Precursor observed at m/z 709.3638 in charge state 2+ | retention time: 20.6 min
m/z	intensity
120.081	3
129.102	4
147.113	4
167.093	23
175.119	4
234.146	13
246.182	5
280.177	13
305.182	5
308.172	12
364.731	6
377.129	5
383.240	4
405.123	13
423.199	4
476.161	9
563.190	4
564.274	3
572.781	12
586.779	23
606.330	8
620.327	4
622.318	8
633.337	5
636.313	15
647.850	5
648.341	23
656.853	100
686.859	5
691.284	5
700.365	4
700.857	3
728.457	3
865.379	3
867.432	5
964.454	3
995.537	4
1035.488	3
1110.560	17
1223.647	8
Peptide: H(+57.02)LDKFSSYHVK
ID confidence: 60%
Lower-ranked matches: (+57.02)-HLDKFSSYHVK (25%)
Too few site-determining ions to place the modification firmly.
Assignments for the first candidate: 120.081 -> imm(F), 129.102 -> y1-H2O, 147.113 -> y1, 167.093 -> a1, 246.182 -> y2, 280.177 -> a2, 308.172 -> b2, 383.240 -> y3, 423.199 -> b3, 586.779 -> b9++, 633.337 -> y5, 636.313 -> b10++, 700.365 -> parent-H2O++, 700.857 -> parent-NH3++, 867.432 -> y7, 995.537 -> y8, 1035.488 -> b8, 1110.560 -> y9, 1223.647 -> y10

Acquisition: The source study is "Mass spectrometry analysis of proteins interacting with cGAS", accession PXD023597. Organism of origin: Homo sapiens. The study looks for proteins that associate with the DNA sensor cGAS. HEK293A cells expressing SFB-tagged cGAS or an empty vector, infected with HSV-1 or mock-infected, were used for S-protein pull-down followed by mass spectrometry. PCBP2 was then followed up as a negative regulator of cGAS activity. Experimental condition: strain: HEK293A; material: cell lysate immunoprecipitate; extract: S-protein agarose pull-down, SDS-PAGE gel slices, trypsin digest. The enzyme used for digestion was trypsin. Instrument used: LTQ Orbitrap Elite. Fragmentation used: HCD.